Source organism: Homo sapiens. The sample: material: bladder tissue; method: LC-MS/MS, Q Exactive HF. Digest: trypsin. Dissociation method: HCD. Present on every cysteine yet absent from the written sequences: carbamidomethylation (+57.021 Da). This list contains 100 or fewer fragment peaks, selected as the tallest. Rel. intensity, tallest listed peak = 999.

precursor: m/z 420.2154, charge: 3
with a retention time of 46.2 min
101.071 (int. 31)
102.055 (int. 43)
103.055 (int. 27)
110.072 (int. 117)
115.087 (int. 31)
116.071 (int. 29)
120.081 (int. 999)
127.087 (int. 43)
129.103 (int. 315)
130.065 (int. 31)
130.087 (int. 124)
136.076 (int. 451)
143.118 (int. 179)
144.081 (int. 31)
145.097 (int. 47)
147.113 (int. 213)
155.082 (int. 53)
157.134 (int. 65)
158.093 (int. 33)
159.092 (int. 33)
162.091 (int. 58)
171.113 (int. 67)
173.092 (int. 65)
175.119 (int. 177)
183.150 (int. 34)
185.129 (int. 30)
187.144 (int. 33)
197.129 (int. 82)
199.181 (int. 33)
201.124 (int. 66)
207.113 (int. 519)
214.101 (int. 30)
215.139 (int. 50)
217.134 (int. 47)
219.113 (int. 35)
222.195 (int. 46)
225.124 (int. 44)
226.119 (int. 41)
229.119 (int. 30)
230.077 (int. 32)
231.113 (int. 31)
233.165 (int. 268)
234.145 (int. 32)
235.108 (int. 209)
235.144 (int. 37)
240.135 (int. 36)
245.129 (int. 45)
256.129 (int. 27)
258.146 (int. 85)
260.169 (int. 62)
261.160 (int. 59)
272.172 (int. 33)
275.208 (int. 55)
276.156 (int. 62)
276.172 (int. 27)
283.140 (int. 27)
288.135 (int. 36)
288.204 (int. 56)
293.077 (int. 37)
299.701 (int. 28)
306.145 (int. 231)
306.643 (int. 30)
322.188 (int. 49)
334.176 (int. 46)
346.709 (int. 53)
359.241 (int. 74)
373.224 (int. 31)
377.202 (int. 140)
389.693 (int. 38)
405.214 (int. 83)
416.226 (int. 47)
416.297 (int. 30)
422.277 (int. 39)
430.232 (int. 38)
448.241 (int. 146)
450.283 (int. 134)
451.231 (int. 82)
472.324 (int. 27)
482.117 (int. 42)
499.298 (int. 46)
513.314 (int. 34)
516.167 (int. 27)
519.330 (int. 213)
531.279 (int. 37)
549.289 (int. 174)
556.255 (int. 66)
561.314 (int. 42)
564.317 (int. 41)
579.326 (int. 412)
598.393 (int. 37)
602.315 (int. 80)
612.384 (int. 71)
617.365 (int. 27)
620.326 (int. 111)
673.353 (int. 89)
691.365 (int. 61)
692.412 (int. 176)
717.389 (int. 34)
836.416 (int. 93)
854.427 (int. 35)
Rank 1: SFAVYAATATEK
Assignment confidence: 99%
Alternatives: none found
Modified residues: none | Monoisotopic mass: 1257.6241 Da | Error: +0.2 ppm | Source protein: Pleckstrin homology domain-containing family F member 2 (PLEKHF2, Q9H8W4) | Order not fixed by the main ion series: S1-F2
Interpreted peaks: y1 at 147.113, y2 at 276.156, y3 at 377.202, y4 at 448.241, y5 at 549.289, y6 at 620.326, y7 at 691.365, y8 at 854.427, b2 at 235.108, b3 at 306.145, b4 at 405.214, y1-18 at 129.103, y1-17 at 130.087, y2-18 at 258.146, y4-18 at 430.232, y5-18 at 531.279, y6-18 at 602.315, y7-18 at 673.353, y8-18 at 836.416, b3-18 at 288.135, a2 at 207.113, internal-AV-28 at 143.118, internal-AT-28 at 145.097, internal-AT-18 at 155.082, internal-AV at 171.113, internal-AT at 173.092, internal-FA at 219.113, internal-AVY at 334.176, imm(E) at 102.055, imm(F) at 120.081, imm(Y) at 136.076